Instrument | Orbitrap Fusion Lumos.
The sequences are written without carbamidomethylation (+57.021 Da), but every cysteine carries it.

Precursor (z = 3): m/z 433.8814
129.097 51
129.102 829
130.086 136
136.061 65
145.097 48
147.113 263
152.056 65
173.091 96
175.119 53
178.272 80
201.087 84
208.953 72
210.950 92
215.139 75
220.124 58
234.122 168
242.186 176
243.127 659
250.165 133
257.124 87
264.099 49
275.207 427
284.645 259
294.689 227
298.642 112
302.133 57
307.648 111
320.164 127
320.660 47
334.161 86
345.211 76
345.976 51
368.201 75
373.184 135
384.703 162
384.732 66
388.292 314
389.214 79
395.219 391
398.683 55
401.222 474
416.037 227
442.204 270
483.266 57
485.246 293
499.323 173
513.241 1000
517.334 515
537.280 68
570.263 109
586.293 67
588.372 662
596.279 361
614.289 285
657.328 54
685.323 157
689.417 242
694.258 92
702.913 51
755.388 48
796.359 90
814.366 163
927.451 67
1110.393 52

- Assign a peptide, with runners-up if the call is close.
  RSES(ph)ATAEIKK, fairly high; RS(ph)ESATAEIKK, very low
The fragments leave the site open.

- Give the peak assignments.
  m/z 129.102: y1-H2O
m/z 130.086: y1-NH3
m/z 145.097: int. AT-CO
m/z 147.113: y1
m/z 173.091: int. AT
m/z 201.087: int. AE
m/z 242.186: int. IK
m/z 250.165: y4-H2O 2+
m/z 257.124: b5-H3PO4 2+
m/z 275.207: y2
m/z 294.689: y5 2+
m/z 302.133: int. TAE
m/z 307.648: b6-H3PO4 2+
m/z 345.211: y6 2+
m/z 373.184: b3
m/z 388.292: y3
m/z 401.222: precursor-H3PO4 3+
m/z 442.204: b4-H3PO4
m/z 499.323: y4-H2O
m/z 513.241: b5-H3PO4
m/z 517.334: y4
m/z 588.372: y5
m/z 614.289: b6-H3PO4
m/z 685.323: b7-H3PO4
m/z 689.417: y6
m/z 694.258: b6-H2O
m/z 814.366: b8-H3PO4
m/z 927.451: y8

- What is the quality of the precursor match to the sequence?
  With a calculated m/z of 433.8817, the error comes to -0.6 ppm.

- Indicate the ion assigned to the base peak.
  The peak at m/z 513.241 is b5-H3PO4: the first 5 residues (RSESA), charge 1+ after loss of phosphoric acid.

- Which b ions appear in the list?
  b3.